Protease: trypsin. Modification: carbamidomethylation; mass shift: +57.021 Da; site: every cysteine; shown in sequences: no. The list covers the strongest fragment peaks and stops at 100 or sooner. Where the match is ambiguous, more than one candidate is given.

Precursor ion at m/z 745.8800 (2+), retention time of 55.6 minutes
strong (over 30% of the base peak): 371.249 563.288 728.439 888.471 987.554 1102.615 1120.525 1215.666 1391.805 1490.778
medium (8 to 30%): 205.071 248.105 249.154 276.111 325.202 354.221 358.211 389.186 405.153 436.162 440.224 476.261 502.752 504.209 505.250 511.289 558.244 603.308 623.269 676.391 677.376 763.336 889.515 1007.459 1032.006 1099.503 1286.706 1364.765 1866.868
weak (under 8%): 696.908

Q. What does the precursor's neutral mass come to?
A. 1489.745 Da. Working: subtract the proton mass 1.00728 from the m/z, then multiply by 2.

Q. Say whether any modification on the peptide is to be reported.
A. Yes. Reportable: oxidation on M1.

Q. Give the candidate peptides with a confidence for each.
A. M(+15.99)GALDVCPFIPVR
Conf.: very strong, 99%

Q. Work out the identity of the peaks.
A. 205.071 = b2, 248.105 = a3, 276.111 = b3, 354.221 = y3-NH3, 358.211 = internal PFI, 371.249 = y3, 389.186 = b4, 440.224 = b5-CH4SO, 504.209 = b5, 603.308 = b6, 728.439 = y6, 763.336 = b7, 888.471 = y7, 987.554 = y8, 1007.459 = b9, 1102.615 = y9, 1120.525 = b10, 1215.666 = y10, 1286.706 = y11, 1490.778 = precursor

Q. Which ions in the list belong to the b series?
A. b2, b3, b4, b5, b6, b7, b9 and b10.